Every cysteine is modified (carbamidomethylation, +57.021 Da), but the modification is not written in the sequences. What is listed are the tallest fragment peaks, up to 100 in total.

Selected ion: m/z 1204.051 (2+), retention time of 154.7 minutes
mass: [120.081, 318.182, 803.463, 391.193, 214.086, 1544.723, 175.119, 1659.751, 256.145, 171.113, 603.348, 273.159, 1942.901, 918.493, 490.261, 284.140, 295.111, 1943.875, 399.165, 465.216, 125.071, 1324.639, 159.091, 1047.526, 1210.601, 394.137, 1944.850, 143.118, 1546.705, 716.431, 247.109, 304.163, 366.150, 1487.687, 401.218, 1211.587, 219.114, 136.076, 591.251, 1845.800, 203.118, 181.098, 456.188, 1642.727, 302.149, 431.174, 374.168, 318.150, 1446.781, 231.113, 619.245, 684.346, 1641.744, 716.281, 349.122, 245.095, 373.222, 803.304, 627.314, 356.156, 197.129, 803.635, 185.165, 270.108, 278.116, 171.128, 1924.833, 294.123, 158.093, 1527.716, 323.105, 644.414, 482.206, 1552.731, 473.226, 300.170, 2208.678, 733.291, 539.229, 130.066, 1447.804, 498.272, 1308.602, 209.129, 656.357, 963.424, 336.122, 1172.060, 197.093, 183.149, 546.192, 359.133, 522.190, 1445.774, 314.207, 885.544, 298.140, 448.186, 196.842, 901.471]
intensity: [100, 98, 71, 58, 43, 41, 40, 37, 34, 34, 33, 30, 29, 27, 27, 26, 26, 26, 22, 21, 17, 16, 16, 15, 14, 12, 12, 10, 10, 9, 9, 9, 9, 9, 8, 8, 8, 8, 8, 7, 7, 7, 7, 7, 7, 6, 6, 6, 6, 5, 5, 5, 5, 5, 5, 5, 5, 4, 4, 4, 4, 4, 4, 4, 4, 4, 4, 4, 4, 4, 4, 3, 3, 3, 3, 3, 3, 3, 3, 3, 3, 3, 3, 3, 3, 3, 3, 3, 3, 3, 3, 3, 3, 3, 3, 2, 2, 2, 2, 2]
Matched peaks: {"175.12": "y1", "304.16": "y2", "391.19": "y3", "490.26": "y4", "603.35": "y5", "716.43": "y6", "803.46": "y7", "918.49": "y8", "1047.53": "y9", "1210.60": "y10", "1324.64": "y11", "1487.69": "y12", "1544.72": "y13", "1659.75": "y14", "1942.90": "y16", "171.11": "b2", "318.18": "b3", "465.22": "b4", "158.09": "y1-NH3", "374.17": "y3-NH3", "901.47": "y8-NH3", "1641.74": "y14-H2O", "1642.73": "y14-NH3", "963.42": "y16-NH3++", "300.17": "b3-H2O", "401.22": "b4-CH4SO", "498.27": "b5-CH4SO", "684.35": "b6-CH4SO", "143.12": "a2", "219.11": "int. AF", "245.10": "int. M(ox)P", "256.15": "int. PW-CO", "278.12": "int. YN", "284.14": "int. PW", "295.11": "int. FM(ox)", "314.21": "int. SIL", "359.13": "int. WN(deam)G", "366.15": "int. AFM(ox)", "399.17": "int. PWN(deam)", "431.17": "int. M(ox)PW", "456.19": "int. PWN(deam)G", "733.29": "int. PWN(deam)GYN", "120.08": "imm(F)", "136.08": "imm(Y)", "159.09": "imm(W)"}
Matches:
1. VAFM(ox)PWN(deam)GYNYEDSILVSER (99%)
Mods: oxidation on M4 and deamidation on N7
Chemical formula: C109H155N25O35S
Calculated mass: 2406.0838 Da
Explained intensity: 73%
Backbone bonds with an ion: 17 of 19
Protein match: DNA-directed RNA polymerase subunit beta (rpoB, B4EYU9)
Residues: 802-821

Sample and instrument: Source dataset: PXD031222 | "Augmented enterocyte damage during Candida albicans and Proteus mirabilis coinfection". Species listed for the study: Candida albicans and Proteus mirabilis HI4320. Recorded for this sample: strain: HI4320; medium: KBM cell culture medium; treatment: none (unconditioned medium); time: 5 h. The protease used was trypsin. Instrument for these spectra: Q Exactive HF.